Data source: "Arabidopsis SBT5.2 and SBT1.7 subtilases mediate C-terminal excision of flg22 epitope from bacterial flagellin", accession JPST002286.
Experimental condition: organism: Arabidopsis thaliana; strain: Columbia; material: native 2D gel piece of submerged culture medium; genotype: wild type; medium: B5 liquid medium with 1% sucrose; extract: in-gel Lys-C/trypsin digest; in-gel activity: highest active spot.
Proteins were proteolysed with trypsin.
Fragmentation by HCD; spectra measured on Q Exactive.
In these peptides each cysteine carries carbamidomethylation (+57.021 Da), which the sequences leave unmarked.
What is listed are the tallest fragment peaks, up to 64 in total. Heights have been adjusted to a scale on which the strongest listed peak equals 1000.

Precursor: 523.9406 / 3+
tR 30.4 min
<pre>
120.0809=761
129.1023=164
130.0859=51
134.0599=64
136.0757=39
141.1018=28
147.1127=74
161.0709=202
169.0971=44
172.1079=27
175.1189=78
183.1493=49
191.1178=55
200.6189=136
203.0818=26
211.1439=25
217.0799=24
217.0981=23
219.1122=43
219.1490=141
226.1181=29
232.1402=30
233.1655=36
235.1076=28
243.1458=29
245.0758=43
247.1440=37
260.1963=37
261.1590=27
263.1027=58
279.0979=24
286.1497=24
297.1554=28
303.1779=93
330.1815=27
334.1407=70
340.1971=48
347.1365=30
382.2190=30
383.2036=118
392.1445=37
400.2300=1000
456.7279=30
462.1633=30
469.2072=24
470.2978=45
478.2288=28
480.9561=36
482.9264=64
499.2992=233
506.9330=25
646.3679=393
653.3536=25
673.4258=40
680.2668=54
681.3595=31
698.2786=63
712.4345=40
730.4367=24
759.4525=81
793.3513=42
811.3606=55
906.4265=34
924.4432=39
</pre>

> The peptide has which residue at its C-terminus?
Arginine, written R.

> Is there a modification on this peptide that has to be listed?
The answer is no.

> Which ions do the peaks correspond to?
m/z 175.12: y1 +R
m/z 232.14: y2 +G
m/z 303.18: y3 +A
m/z 400.23: y4 +P
m/z 200.62: y4++
m/z 499.30: y5 +V
m/z 646.37: y6 +F
m/z 759.45: y7 +L
m/z 219.11: b2 +FA
m/z 334.14: b3 +D
m/z 698.28: b7
m/z 811.36: b8 +L
m/z 924.44: b9 +L
m/z 286.15: y3-NH3
m/z 382.22: y4-H2O
m/z 383.20: y4-NH3
m/z 680.27: b7-H2O
m/z 793.35: b8-H2O
m/z 191.12: a2
m/z 141.10: internal PA-CO
m/z 169.10: internal PA
m/z 219.15: internal FV-CO
m/z 226.12: internal PAG
m/z 233.17: internal LF-CO
m/z 247.14: internal FV
m/z 261.16: internal LF
m/z 279.10: internal DY
m/z 120.08: Imm-F
m/z 136.08: Imm-Y

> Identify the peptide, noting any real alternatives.
- FADYGGSLLFVPAGR | 99%

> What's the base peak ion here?
At m/z 400.2300 the ion is y4, which denotes the last 4 residues (PAGR), charge 1+.

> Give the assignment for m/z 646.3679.
For m/z 646.3679, the assignment is y6: the last 6 residues (FVPAGR), charge 1+.

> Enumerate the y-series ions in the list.
y1, y2, y3, y4, y5, y6 and y7.

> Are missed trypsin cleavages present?
There are none.